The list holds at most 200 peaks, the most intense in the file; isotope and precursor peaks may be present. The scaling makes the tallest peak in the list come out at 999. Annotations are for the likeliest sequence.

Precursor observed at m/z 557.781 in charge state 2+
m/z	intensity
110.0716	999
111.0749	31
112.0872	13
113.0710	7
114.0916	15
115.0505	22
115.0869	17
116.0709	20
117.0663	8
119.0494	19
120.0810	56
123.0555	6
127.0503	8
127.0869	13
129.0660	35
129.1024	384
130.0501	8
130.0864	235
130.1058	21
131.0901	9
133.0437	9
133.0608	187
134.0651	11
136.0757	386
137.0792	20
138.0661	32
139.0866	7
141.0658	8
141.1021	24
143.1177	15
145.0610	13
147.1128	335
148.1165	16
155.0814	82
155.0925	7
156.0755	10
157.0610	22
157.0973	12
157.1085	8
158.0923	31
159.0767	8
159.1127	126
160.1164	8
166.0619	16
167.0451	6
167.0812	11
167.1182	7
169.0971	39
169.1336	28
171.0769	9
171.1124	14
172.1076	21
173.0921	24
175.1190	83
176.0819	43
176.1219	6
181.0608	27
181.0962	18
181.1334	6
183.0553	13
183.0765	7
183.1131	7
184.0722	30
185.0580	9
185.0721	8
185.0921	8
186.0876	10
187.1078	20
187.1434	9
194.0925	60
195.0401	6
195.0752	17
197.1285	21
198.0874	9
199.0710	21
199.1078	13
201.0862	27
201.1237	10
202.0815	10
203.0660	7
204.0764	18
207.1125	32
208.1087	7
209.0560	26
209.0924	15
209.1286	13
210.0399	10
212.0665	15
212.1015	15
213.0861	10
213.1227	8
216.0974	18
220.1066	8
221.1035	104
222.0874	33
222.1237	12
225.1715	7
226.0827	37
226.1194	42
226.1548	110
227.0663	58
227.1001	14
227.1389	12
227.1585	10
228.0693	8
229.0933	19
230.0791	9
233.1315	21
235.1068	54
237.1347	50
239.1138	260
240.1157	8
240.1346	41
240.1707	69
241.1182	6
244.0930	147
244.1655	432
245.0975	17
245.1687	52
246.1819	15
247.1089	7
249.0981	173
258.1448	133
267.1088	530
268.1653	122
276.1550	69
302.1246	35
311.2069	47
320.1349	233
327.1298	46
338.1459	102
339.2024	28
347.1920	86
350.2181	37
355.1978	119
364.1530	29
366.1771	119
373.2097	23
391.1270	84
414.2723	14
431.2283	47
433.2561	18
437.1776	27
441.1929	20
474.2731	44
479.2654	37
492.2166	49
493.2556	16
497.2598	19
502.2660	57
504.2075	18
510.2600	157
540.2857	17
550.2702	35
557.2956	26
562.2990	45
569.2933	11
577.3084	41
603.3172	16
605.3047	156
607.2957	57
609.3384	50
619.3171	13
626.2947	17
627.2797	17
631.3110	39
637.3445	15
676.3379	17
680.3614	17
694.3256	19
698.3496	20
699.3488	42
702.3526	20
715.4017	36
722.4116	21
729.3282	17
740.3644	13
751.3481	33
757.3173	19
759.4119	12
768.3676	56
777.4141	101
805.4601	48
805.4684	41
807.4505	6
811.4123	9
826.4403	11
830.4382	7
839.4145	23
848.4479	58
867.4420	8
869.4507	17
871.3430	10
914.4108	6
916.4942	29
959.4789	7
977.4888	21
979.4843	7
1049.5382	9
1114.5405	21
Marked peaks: 147.11 [y1 +K], 276.16 [y2 +E], 347.19 [y3 +A], 510.26 [y4 +Y], 680.36 [y6 +GI], 777.41 [y7 +P], 848.45 [y8 +A], 977.49 [y9 +E], 267.11 [b2 +HE], 338.15 [b3 +A], 492.22 [b5 +PG], 605.30 [b6 +I], 768.37 [b7 +Y], 129.10 [y1-18], 130.09 [y1-17], 258.14 [y2-18], 830.44 [y8-18], 959.48 [y9-18], 249.10 [b2-18], 320.13 [b3-18], 239.11 [a2], 577.31 [a6], 127.09 [internal PG-28], 141.10 [internal AP-28], 143.12 [internal GI-28], 155.08 [internal PG], 169.10 [internal AP], 171.11 [internal GI], 173.09 [internal EA-28], 183.08 [internal EA-18], 201.09 [internal EA], 207.11 [internal YA-28], 226.12 [internal APG], 235.11 [internal YA], 268.17 [internal PGI], 339.20 [internal APGI], 364.15 [internal YAE], 431.23 [internal PGIY], 502.27 [internal PGIYA], 631.31 [internal PGIYAE], 110.07 [immonium H], 136.08 [immonium Y], 111.07 [immonium H isotope], 130.11 [y1-18 isotope], 131.09 [y1-17 isotope], 137.08 [immonium Y isotope], 148.12 [y1 isotope], 240.12 [a2 isotope]
Best candidate: HEAPGIYAEK
Match confidence: confident
Molecular formula: C50H75N13O16 | Theoretical neutral mass: 1113.5455 Da | Intensity explained: 56% | Backbone bonds with an ion: 9 of 9 | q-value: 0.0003 | Neutral mass: 1113.547 Da

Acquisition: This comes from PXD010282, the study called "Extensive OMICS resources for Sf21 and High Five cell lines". The study covers Spodoptera frugiperda and Trichoplusia ni. Sample conditions: strain: Sf21; material: cells; extract: tryptic peptides, high pH reversed-phase prefractionated; method: MaxQuant Andromeda peak list, HCD FTMS. Proteins were proteolysed with trypsin. Fragments with a clear isotope pattern were recalculated as singly charged ions.